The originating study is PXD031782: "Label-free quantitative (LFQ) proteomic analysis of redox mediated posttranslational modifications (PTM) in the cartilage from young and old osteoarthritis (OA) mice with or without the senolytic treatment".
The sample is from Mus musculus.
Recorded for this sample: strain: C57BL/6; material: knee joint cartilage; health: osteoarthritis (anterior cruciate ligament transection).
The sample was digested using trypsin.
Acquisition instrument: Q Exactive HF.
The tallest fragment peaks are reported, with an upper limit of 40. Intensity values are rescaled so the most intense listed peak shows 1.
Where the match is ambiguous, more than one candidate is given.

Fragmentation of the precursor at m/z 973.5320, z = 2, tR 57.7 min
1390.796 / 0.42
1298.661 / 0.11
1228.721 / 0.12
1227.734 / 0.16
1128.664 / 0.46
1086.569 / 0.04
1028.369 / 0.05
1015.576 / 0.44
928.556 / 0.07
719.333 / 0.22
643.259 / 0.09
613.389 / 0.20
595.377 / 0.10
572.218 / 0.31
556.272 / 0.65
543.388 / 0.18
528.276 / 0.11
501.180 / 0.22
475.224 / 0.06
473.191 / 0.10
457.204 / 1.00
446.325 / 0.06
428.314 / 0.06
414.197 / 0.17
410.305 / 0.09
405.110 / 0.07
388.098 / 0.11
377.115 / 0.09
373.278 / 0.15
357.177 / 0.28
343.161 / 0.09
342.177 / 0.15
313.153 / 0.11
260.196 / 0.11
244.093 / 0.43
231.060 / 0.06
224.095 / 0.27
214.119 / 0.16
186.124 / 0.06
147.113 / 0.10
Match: [+43.0058]-GIQDVYVLSEQQGLLLK
Reliability: very likely
PTMs: carbamylation on the N-terminus | Chemical formula: C87H144N22O28 | Precursor mass error: -1.3 ppm | Matched intensity: 68% | Cleavages seen: 12 of 16 | Precursor neutral mass: 1945.049 Da
Explained peaks: y1 = 147.113 | a2 = 186.124 | b2 = 214.119 | int(QD) = 244.093 | y2 = 260.196 | b3 = 342.177 | int(QDV) = 343.161 | int(IQD) = 357.177 | y3 = 373.278 | b4 = 457.204 | a5 = 528.276 | y5 = 543.388 | b5 = 556.272 | b6 = 719.333 | y8 = 928.556 | y9 = 1015.576 | y10 = 1128.664 | y11 = 1227.734 | y12 = 1390.796